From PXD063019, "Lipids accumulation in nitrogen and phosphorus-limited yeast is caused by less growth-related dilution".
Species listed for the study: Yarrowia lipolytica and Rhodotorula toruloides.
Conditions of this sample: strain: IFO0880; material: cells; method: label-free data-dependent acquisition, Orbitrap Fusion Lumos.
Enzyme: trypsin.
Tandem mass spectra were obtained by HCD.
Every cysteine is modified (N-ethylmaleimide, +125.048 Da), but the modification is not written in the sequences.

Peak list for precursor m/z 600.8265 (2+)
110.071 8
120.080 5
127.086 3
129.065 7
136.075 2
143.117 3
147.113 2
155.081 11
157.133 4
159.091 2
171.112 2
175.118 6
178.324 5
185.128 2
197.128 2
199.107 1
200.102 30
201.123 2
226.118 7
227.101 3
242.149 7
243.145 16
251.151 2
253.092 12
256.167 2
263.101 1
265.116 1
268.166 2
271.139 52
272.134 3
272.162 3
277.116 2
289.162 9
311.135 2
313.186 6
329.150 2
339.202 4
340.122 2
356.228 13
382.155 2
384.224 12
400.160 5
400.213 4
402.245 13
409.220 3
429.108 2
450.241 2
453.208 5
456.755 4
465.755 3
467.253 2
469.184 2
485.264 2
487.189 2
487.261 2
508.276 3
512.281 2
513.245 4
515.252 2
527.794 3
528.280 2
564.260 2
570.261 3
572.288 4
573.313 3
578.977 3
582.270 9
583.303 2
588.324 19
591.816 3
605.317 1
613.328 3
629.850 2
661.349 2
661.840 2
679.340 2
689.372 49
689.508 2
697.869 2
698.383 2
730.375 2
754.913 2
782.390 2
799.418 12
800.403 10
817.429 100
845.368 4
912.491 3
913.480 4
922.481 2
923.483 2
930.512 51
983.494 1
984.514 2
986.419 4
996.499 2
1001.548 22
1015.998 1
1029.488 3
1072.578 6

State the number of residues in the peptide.
It has 11 residues.

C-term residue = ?
Arginine, i.e. R.

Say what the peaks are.
175.118 y1 +R, 289.162 y2 +N, 402.245 y3 +L, 588.324 y4 +W, 689.372 y5 +T, 817.429 y6 +Q, 409.220 y6++, 930.512 y7 +I, 1001.548 y8 +A, 1072.578 y9 +A, 129.065 b2 +GA, 200.102 b3 +A, 271.139 b4 +A, 384.224 b5 +I, 512.281 b6 +Q, 613.328 b7 +T, 912.491 b9 +WL, 272.134 y2-NH3, 800.403 y6-NH3, 400.213 y6-H2O++, 913.480 y7-NH3, 456.755 y7-H2O++, 527.794 y9-H2O++, 528.280 y9-NH3++, 243.145 a4, 356.228 a5, 591.816 precursor-H2O++, 157.133 internal-AI-CO, 185.128 internal-AI, 242.149 internal-IQ, 256.167 internal-AAI, 313.186 internal-AIQ, 159.091 immonium W

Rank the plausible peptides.
1. GAAAIQTWLNR [0.99]

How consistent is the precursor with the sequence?
Calculated m/z 600.8278 implies an error of -2.2 ppm.

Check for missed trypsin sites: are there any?
Zero.